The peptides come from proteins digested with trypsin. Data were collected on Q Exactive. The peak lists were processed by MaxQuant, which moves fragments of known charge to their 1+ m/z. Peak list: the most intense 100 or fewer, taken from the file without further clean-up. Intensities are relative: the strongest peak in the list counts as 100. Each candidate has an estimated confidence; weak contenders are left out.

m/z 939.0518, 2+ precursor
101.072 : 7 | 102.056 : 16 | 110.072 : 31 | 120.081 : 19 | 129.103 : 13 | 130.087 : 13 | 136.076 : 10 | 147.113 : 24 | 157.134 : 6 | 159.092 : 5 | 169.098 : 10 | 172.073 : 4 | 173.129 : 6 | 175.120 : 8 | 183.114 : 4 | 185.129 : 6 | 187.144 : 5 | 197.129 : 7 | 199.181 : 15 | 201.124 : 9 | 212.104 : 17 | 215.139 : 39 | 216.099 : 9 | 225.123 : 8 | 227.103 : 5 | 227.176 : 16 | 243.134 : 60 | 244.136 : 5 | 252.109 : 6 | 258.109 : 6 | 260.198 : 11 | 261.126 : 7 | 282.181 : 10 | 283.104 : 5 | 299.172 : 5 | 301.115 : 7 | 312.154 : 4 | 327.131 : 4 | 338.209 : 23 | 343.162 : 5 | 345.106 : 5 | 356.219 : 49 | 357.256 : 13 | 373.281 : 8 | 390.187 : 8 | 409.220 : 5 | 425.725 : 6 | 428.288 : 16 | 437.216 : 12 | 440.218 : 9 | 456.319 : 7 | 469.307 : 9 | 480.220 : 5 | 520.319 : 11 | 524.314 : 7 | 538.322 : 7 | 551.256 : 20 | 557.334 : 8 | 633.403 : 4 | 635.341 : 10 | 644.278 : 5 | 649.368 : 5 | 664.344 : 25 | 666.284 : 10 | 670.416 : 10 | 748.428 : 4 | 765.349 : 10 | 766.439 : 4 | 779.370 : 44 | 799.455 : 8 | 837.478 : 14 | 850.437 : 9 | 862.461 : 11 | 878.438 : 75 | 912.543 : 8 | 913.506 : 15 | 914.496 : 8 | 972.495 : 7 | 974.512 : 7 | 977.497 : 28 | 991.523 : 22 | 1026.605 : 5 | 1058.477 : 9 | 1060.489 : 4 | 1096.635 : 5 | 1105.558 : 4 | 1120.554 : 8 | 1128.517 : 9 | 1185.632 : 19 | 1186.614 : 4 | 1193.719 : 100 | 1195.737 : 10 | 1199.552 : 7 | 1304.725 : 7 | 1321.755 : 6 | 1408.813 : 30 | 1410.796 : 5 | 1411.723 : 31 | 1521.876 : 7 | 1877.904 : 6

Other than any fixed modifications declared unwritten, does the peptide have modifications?
No reportable modification.

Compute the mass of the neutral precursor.
Applying (m/z − 1.00728) × 2 yields 1876.089 Da.

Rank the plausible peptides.
1) EILLSQPALLELEAPIK - 99%

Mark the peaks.
1193.719 [y11], 243.134 [b2], 356.219 [b3], 215.139 [a2], 1408.813 [y13], 147.113 [y1], 338.209 [b3-H2O], 102.056 [a1], 428.288 [y4], 129.103 [y1-H2O], 130.087 [y1-NH3], 260.198 [y2], 670.416 [y6], 282.181 [int. PAL], 469.307 [b4], 799.455 [y7], 912.543 [y8], 225.123 [b2-H2O], 557.334 [y5], 101.072 [Imm-Q], 538.322 [b5-H2O], 244.136 [b2 isotope]

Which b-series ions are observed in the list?
b2, b3 and b4.

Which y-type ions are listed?
y1, y2, y4, y5, y6, y7, y8, y11 and y13.

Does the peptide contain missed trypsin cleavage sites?
None present.